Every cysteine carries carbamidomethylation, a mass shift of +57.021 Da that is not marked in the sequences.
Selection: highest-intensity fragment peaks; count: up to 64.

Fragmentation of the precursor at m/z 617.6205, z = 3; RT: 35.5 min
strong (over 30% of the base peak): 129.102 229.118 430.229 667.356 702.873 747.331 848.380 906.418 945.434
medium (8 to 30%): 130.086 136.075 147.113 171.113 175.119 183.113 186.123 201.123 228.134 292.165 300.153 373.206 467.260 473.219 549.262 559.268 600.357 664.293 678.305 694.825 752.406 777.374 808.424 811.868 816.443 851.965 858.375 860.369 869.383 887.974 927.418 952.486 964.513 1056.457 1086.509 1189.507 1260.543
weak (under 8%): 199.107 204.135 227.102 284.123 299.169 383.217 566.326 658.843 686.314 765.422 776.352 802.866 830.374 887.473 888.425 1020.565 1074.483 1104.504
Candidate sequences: {"LDAYKADEPTMGEGPEK": "confident, 99%"}
Mods: none | Molecular formula: C79H123N19O30S | Calculated mass: 1849.8404 Da | Precursor error: -0.4 ppm | Share of listed intensity explained: 58% | Backbone bonds with an ion: 14 of 16 | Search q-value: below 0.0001 | Protein: Protein ROP (100119538, A0A7M7LJ98) | Protein positions: 209-225 | Protein's organism: Nasonia vitripennis | Order taken from the database: M11-G12, P15-E16
What each peak is: 129.102 is y1-H2O+, 130.086 is y1-NH3+, 136.075 is immonium Y, 147.113 is y1+, 171.113 is internal PT-CO, 199.107 is internal PT, 201.123 is a2+, 227.102 is internal EP, 229.118 is b2+, 284.123 is internal EGP, 292.165 is internal YK, 300.153 is b3+, 373.206 is y3+, 430.229 is y4+, 473.219 is y9++, 559.268 is y5+, 686.314 is y13-NH3++, 694.825 is y13++, 747.331 is y7+, 776.352 is y14++, 777.374 is b7+, 802.866 is y15-H2O++, 811.868 is y15++, 830.374 is y8-H2O+, 848.380 is y8+, 860.369 is y16-H2O++, 869.383 is y16++, 906.418 is b8+, 927.418 is y9-H2O+, 945.434 is y9+, 1056.457 is y10-H2O+, 1074.483 is y10+, 1086.509 is b10-H2O+, 1104.504 is b10+, 1189.507 is y11+, 1260.543 is y12+

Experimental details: Organism(s): Nasonia vitripennis. Proteins were cut into peptides with trypsin. Instrument = Q Exactive HF.